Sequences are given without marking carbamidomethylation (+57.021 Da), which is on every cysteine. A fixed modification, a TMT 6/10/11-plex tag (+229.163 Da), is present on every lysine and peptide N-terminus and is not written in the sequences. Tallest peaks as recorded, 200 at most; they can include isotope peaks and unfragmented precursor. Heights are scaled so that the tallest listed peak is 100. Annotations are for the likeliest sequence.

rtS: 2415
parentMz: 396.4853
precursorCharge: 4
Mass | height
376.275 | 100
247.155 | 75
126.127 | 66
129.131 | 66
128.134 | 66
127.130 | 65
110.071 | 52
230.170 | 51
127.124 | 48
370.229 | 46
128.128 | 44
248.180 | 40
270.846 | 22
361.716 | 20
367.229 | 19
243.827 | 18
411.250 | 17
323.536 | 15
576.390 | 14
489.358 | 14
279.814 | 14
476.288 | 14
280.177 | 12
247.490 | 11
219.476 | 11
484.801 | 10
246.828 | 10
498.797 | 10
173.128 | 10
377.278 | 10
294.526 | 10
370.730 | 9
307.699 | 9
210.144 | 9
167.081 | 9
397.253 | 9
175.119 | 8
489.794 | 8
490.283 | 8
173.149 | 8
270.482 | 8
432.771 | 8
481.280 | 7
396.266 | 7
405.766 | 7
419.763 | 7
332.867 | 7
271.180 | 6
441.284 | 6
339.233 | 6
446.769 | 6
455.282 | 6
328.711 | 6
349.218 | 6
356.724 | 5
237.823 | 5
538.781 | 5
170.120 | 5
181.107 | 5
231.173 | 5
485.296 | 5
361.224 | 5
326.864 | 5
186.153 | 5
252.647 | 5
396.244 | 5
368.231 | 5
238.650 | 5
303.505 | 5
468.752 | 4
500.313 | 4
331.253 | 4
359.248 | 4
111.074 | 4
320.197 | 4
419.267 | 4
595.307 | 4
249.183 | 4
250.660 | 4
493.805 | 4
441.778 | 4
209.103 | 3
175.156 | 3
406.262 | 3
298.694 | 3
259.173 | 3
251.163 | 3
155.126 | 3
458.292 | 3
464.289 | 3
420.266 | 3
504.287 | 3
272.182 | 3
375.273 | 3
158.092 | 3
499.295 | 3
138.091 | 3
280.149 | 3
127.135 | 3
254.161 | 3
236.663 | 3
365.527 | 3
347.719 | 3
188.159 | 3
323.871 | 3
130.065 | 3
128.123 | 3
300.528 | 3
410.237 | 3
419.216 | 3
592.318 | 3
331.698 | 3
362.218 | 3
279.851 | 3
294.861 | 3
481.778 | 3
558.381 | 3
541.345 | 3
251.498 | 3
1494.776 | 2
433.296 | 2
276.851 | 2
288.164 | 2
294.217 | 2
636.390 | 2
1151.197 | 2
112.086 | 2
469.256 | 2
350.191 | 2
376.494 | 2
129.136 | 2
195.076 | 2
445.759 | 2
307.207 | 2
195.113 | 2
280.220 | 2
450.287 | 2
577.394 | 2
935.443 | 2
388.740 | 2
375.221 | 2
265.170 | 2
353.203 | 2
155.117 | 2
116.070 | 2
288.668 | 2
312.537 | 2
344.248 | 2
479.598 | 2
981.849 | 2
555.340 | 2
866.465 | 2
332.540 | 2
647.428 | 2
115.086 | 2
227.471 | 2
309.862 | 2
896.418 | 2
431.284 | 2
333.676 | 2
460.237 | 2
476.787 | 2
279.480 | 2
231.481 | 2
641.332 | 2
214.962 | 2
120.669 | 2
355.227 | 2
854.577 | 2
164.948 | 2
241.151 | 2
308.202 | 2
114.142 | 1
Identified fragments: 376.275 = y1 | 126.127 = reporter | 129.131 = reporter | 128.134 = reporter | 127.130 = reporter | 230.170 = whole tag | 127.124 = reporter | 370.229 = b4-98^2 | 128.128 = reporter | 576.390 = y3 | 489.358 = y2 | 279.814 = b4^3 | 219.476 = b3^3 | 498.797 = b7-98^2 | 377.278 = y1+i | 370.730 = b4-98^2+i | 419.763 = b5-98^2 | 455.282 = b6-98^2 | 328.711 = b3^2 | 538.781 = b7-18^2 | 231.173 = whole tag+i | 468.752 = b5^2 | 500.313 = b2 | 359.248 = y1-17 | 320.197 = b3-17^2 | 250.660 = b2^2 | 420.266 = b5-98^2+i | 499.295 = b7-98^2+i | 280.149 = b4^3+i | 127.135 = reporter | 365.527 = b7^3 | 128.123 = reporter | 419.216 = b4^2 | 558.381 = y3-18 | 112.086 = R-17 immonium | 469.256 = b5^2+i | 129.136 = reporter | 577.394 = y3+i | 555.340 = b8-98^2 | 647.428 = y4 | 460.237 = b5-17^2
Top hit: NRRT[Phospho]VASIK
Certainty: 99%
Mods: phosphorylation on T4
Bonds covered: 7 of 8
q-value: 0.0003
Measured neutral mass: 1581.912 Da
Residues whose order the peaks leave open: N1-R2

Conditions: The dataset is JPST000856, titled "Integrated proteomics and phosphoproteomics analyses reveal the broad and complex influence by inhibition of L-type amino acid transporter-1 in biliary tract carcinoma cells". The sample was sourced from Homo sapiens. Conditions of this sample: strain: HuCCT1; material: biliary tract cancer cells; extract: IMAC phosphopeptide enrichment. Enzymatic digestion was performed using trypsin. The mass spectrometer used for acquisition was Q Exactive.